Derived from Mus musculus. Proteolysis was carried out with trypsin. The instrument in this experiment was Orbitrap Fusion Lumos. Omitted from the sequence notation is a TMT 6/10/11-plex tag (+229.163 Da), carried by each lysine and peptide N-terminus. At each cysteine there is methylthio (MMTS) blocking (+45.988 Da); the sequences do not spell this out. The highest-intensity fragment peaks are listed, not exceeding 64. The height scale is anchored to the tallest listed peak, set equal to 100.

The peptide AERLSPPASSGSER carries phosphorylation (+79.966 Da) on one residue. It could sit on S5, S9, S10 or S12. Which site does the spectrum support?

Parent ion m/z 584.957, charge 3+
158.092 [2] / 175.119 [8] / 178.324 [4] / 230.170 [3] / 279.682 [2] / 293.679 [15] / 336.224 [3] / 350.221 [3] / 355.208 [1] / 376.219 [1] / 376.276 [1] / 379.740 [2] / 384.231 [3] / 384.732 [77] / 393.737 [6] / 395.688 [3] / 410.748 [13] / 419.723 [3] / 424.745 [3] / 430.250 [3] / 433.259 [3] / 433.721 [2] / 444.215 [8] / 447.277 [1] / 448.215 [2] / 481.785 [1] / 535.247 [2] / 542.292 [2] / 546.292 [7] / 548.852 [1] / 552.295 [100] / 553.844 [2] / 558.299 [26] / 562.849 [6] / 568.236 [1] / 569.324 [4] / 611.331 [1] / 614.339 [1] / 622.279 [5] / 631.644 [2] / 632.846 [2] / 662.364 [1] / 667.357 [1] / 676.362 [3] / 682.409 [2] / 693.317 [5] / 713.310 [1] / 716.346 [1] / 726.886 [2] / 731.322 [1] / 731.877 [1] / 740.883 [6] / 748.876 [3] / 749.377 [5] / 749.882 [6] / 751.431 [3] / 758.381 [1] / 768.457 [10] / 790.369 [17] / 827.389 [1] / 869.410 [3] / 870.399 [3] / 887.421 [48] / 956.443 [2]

There is a fit between y9 2+ at 444.215, y8 at 790.369 and y9 at 887.421 and S5, and none between y9 2+ at 444.215, y8 at 790.369 and y9 at 887.421 and S9. y9 2+ at 444.215, y8 at 790.369 and y9 at 887.421 will fit S5 but will not fit S10. The fragment evidence, y9 2+ at 444.215, y8 at 790.369 and y9 at 887.421, agrees with S5 but not with S12. S5 carries the modification: AERLS[Phospho]PPASSGSER.

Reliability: 0.99
Ion assignments:
158.092: y1-NH3
175.119: y1
230.170: cleaved tag
293.679: b3 2+
350.221: b4 2+
384.732: b5-H3PO4 2+
395.688: y8 2+
430.250: b2
433.259: b6-H3PO4 2+
433.721: b5 2+
444.215: y9 2+
448.215: y4
481.785: b7-H3PO4 2+
535.247: y5
552.295: prec-H3PO4 3+
569.324: b3-NH3
622.279: y6
632.846: b11-H3PO4 2+
676.362: b12-H3PO4 2+
682.409: b4-NH3
693.317: y7
716.346: b12-H2O 2+
740.883: b13-H3PO4 2+
768.457: b5-H3PO4
790.369: y8
869.410: y9-H2O
870.399: y9-NH3
887.421: y9
956.443: y10-H3PO4